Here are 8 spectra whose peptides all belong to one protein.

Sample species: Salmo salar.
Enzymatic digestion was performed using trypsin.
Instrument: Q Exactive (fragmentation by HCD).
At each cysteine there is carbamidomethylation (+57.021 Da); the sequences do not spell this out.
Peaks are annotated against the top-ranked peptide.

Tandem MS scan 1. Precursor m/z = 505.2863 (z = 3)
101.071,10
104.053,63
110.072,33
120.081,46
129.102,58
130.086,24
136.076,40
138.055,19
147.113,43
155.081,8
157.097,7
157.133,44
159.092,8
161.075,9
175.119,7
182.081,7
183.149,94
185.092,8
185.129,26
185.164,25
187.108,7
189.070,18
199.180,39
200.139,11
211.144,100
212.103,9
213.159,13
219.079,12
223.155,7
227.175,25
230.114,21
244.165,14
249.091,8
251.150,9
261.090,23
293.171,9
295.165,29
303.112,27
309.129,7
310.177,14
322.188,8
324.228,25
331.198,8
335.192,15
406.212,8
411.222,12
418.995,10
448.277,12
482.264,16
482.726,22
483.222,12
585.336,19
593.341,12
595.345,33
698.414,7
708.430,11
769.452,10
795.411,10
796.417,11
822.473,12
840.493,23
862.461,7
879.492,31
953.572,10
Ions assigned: M immonium at 104.053; y1-H2O at 129.102; a2 at 157.133; y1 at 147.113; H immonium at 110.072; b2 at 185.129; y1-NH3 at 130.086; y8 at 840.493; y5 at 585.336; y3 at 335.192; y8-H2O at 822.473; y4 at 448.277; Q immonium at 101.071; y9 at 953.572; y7 at 769.452; y5^2 at 293.171; int AIH at 322.188; y3-H2O^2 at 159.092; y6 at 698.414
Candidate: LAM(ox)TQIAAIHISTK
Chance of being right: 99%

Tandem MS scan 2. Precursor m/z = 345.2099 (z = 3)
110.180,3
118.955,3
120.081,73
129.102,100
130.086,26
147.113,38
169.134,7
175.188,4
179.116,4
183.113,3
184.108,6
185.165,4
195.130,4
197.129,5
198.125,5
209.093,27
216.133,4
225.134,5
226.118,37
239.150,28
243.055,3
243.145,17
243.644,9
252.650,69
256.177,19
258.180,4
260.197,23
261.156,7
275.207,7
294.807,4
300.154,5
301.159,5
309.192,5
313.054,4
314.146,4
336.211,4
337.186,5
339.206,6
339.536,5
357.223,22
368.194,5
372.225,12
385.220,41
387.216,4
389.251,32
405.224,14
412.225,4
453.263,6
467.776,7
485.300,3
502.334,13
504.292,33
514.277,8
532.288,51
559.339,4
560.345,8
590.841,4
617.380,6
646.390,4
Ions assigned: y1-H2O at 129.102; b2-NH3^2 at 120.081; b4 at 532.288; b3 at 385.220; y1 at 147.113; a4 at 504.292; y3 at 389.251; b2-NH3 at 239.150; y1-NH3 at 130.086; a3 at 357.223; b2 at 256.177; int NK at 243.145; y4 at 502.334; y3-NH3 at 372.225; b4-H2O at 514.277; y2 at 275.207; y7^2 at 467.776; p-H2O^3 at 339.206; b3-H2O^2 at 184.108; b3-NH3 at 368.194; p-NH3^3 at 339.536; y2-NH3 at 258.180; y3^2 at 195.130
Candidate: VREFLNKK
Chance of being right: 99%

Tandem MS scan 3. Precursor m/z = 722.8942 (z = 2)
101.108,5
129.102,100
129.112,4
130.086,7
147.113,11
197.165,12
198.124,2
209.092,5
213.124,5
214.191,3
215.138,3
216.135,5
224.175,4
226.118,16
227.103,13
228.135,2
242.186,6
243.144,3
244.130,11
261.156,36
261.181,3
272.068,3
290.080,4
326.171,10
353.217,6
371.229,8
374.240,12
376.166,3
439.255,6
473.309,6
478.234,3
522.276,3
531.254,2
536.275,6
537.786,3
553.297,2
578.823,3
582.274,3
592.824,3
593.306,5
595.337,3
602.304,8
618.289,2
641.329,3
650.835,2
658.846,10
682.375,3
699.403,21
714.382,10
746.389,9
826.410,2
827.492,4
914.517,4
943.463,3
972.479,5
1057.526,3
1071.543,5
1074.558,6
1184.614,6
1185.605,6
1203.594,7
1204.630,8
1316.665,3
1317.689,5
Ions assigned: y1-H2O at 129.102; y2 at 261.156; y6 at 699.403; int PE at 227.103; y3 at 374.240; y2-NH3 at 244.130; y1 at 147.113; p-NH3^2 at 714.382; y11^2 at 658.846; int PEV at 326.171; b6 at 746.389; b3 at 371.229; y10^2 at 602.304; y10 at 1203.594; y1-NH3 at 130.086; b9^2 at 536.275; y4 at 473.309; y10-H2O at 1185.605; int PEVL at 439.255; b2 at 242.186; y9 at 1074.558; b10 at 1184.614; b3-H2O at 353.217; b9 at 1071.543; y10-H2O^2 at 593.306; a1 at 101.108; int PE-H2O at 209.092; b8 at 972.479; int SK at 216.135; int EC at 290.080; b2-H2O at 224.175; y8 at 914.517; y7 at 827.492; y6-NH3 at 682.375; y9-NH3 at 1057.526; y2-H2O at 243.144; b11-NH3^2 at 641.329; y9^2 at 537.786; a2 at 214.191; b10^2 at 592.824; b8-NH3^2 at 478.234; int CSK at 376.166; y11 at 1316.665; int EC-H2O at 272.068; b7-NH3 at 826.410; int SK-H2O at 198.124; b4 at 531.254; b5 at 618.289; int PEVLN at 553.297; int LN at 228.135
Candidate: KIECSKPEVLNK
Chance of being right: 99%

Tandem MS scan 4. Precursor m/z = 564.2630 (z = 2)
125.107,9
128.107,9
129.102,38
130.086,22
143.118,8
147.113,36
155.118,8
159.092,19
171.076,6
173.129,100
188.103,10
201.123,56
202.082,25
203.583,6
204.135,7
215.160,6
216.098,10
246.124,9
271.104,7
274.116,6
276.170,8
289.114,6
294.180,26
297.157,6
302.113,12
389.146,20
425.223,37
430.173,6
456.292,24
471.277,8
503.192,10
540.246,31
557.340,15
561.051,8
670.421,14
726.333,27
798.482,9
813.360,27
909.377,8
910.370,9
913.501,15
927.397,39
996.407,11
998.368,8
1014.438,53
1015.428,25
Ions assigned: a2 at 173.129; b2 at 201.123; y8 at 1014.438; y7 at 927.397; y1-H2O at 129.102; y3 at 425.223; y1 at 147.113; y4 at 540.246; y6 at 813.360; y5 at 726.333; y2 at 294.180; int SN at 202.082; y1-NH3 at 130.086; int SWD at 389.146; W immonium at 159.092; int WD at 302.113; y8-H2O at 996.407; int NSWD at 503.192; y7-NH3 at 910.370; int SW-CO at 246.124; y2-H2O at 276.170; y7-H2O at 909.377; int SNS-H2O at 271.104; int SW at 274.116; int SNS at 289.114; b3-H2O at 297.157
Candidate: ISNSWDMFK
Chance of being right: 99%
Looks chimeric with: NTDQLTPAIR, charge 2, m/z 564.80; its peaks: b2 at 216.098; y4 at 456.292; y5 at 557.340; y6 at 670.421; y7 at 798.482

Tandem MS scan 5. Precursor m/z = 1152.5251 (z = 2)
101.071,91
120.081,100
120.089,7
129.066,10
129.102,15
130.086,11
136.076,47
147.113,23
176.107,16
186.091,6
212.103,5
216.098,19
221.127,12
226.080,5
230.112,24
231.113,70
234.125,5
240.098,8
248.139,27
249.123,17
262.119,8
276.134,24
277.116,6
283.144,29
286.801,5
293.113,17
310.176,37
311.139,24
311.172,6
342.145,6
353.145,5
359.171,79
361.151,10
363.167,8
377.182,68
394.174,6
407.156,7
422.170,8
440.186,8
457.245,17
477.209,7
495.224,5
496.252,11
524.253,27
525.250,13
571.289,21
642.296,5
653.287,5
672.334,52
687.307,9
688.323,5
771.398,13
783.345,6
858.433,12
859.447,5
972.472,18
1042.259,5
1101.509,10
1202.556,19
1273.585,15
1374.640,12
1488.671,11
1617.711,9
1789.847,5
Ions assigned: F immonium at 120.081; Q immonium at 101.071; b3-H2O at 359.171; b2-H2O at 231.113; b3 at 377.182; y5 at 672.334; Y immonium at 136.076; y2 at 310.176; int FY-CO at 283.144; int QF-CO at 248.139; b4 at 524.253; int TQ at 230.112; int FY at 311.139; int QF at 276.134; y1 at 147.113; y4 at 571.289; int NT at 216.098; y10 at 1202.556; y8 at 972.472; b2 at 249.123; int YE at 293.113; y3 at 457.245; y1-H2O at 129.102; y11 at 1273.585; y6 at 771.398; y7 at 858.433; y12 at 1374.640; a2 at 221.127; a4 at 496.252; y13 at 1488.671; y1-NH3 at 130.086; y9 at 1101.509; y14 at 1617.711; b5 at 687.307; int TNF at 363.167; int NF at 262.119; int YEN at 407.156; int NF-CO at 234.125; int TQ-H2O at 212.103
Candidate: FTQFYENTATENSVTNFYK
Chance of being right: 99%

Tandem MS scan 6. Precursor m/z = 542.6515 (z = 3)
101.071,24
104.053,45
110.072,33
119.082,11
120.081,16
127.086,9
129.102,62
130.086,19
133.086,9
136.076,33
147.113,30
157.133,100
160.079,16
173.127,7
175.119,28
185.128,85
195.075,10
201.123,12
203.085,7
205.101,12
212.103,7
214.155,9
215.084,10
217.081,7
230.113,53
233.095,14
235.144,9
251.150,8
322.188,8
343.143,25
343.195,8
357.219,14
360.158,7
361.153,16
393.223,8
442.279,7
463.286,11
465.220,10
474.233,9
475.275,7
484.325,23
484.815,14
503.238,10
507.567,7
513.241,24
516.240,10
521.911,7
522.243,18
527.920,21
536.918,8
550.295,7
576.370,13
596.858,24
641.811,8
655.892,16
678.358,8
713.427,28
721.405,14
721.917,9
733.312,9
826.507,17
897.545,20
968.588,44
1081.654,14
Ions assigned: a2 at 157.133; b2 at 185.128; y1-H2O at 129.102; int TQ at 230.113; M immonium at 104.053; y9 at 968.588; H immonium at 110.072; y1 at 147.113; y6 at 713.427; int MTQ-H2O at 343.143; Q immonium at 101.071; y11-NH3^2 at 596.858; y8 at 897.545; y1-NH3 at 130.086; y7 at 826.507; int MTQ at 361.153; y12^2 at 655.892; y13^2 at 721.405; y10 at 1081.654; int MT at 233.095; y6^2 at 357.219; y5 at 576.370; int IS at 201.123; int MT-CO at 205.101; y4 at 463.286; int MT-H2O at 215.084; int MTQI at 474.233; int AIH at 322.188; int TQI at 343.195; int IH at 251.150; int AAIH at 393.223; int IS-CO at 173.127; int AM at 203.085; int TQ-H2O at 212.103
Candidate: LAMTQIAAIHISTKK
Chance of being right: 99%

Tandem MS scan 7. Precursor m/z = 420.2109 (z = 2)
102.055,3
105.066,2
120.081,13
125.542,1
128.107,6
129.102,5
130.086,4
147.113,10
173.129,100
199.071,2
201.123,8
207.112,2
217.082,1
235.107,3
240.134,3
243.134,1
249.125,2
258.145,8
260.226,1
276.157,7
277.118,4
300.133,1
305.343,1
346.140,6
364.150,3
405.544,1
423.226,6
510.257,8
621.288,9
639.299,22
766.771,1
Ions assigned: a2 at 173.129; y5 at 639.299; F immonium at 120.081; y1 at 147.113; y5-H2O at 621.288; b2 at 201.123; y2-H2O at 258.145; y4 at 510.257; y2 at 276.157; int ESF-H2O at 346.140; y3 at 423.226; y1-H2O at 129.102; y1-NH3 at 130.086; int FE at 277.118; E immonium at 102.055; int SF at 235.107; int ESF at 364.150; int SF-CO at 207.112; int FE-CO at 249.125; int ES-H2O at 199.071; int IE at 243.134; int ES at 217.082
Candidate: SIESFEK
Chance of being right: 98%

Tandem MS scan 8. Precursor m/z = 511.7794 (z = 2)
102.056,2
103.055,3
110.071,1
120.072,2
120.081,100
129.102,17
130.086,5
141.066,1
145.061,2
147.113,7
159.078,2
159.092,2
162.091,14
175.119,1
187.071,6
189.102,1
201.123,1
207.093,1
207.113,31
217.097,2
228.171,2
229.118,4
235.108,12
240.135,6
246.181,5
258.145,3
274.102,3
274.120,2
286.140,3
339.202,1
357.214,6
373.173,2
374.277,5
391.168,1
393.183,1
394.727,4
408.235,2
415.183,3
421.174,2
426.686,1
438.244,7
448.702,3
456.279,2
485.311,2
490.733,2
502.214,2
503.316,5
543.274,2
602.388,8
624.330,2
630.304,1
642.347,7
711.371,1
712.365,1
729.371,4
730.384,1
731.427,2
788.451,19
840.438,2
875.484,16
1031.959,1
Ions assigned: F immonium at 120.081; a2 at 207.113; y7 at 788.451; y1-H2O at 129.102; y8 at 875.484; b2 at 235.108; y5 at 602.388; y1 at 147.113; y8^2 at 438.244; int EK-H2O at 240.135; y6-H2O^2 at 357.214; int GE at 187.071; y1-NH3 at 130.086; y3 at 374.277; y2 at 246.181; y4 at 503.316; y7^2 at 394.727; int EV at 229.118; int EK at 258.145; int GEVE at 415.183; int GEV at 286.140; int SGE at 274.102; b3-H2O at 274.120; int SGEV at 373.173; y6 at 731.427; b2-H2O at 217.097; int VEKV at 456.279; E immonium at 102.056; int SG at 145.061; y2-H2O at 228.171; y4-H2O at 485.311; b4 at 421.174; int GE-CO at 159.078; int EV-CO at 201.123
Candidate: FSGEVEKVK
Chance of being right: 99%

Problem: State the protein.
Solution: EGF-like domain-containing protein (LOC106606371, A0A1S3S0Q1).

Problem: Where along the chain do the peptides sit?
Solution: SIESFEK (36-42), ISNSWDMFK (143-151), FTQFYENTATENSVTNFYK (173-191), FSGEVEKVK (212-220), VREFLNKK (303-310), KIECSKPEVLNK (370-381), LAMTQIAAIHISTK (399-412), LAMTQIAAIHISTKK (399-413).

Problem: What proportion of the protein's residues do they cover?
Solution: Residue count: 79 covered of 512 total (15%).